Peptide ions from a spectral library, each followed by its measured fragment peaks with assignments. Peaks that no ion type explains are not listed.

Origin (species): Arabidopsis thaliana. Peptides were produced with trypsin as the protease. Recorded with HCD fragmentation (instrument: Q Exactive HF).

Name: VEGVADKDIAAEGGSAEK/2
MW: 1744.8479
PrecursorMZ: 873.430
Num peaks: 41
129.102 54 y1-H2O
130.086 11 y1-NH3
147.113 17 y1
157.097 11 internal GV
171.112 6 internal VA
187.071 14 internal EG
201.123 33 a2
228.134 7 internal GVA
229.118 56 b2
244.128 20 internal DK
258.145 20 a3
268.129 8 b3-H2O
276.154 12 y2
286.139 100 b3
315.166 16 internal ADK
347.192 11 y3
357.175 14 internal EGVA
357.213 34 a4
359.156 7 internal DKD
385.209 14 b4
428.248 7 internal KDIA
430.193 9 internal ADKD
434.225 8 y4
491.244 9 y5
548.267 40 y6
588.298 8 y12²⁺
645.805 5 y13²⁺
677.307 17 y7
681.328 9 y14²⁺
699.362 3 b7
748.344 29 y8
759.376 8 y16²⁺
796.378 3 b8-H2O
814.391 12 b8
819.383 36 y9
932.462 20 y10
1047.492 39 y11
1175.587 16 y12
1290.616 25 y13
1361.650 29 y14
1517.744 5 y16
How sure: very high